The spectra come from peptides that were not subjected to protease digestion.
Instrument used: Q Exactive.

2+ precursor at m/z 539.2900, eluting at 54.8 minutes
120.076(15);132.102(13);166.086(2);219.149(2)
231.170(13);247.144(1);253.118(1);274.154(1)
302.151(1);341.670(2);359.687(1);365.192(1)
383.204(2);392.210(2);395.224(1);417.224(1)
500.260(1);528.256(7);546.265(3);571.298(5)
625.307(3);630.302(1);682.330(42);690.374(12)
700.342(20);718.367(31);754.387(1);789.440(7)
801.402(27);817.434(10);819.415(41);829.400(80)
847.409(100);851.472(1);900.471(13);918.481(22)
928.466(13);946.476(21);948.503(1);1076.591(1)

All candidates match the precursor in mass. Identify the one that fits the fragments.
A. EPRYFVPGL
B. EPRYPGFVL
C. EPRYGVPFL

B

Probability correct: 0.99
Fragment matches:
- 132.102: y1
- 219.149: int FV-CO
- 231.170: y2
- 247.144: int FV
- 302.151: int PGF
- 341.670: b6-H2O²⁺
- 365.192: b3-H2O
- 383.204: b3
- 417.224: int PRY
- 528.256: b4-H2O
- 546.265: b4
- 571.298: int PRYPG
- 625.307: b5-H2O
- 682.330: b6-H2O
- 700.342: b6
- 718.367: int PRYPGF
- 819.415: a7
- 829.400: b7-H2O
- 847.409: b7
- 851.472: y7
- 918.481: a8
- 928.466: b8-H2O
- 946.476: b8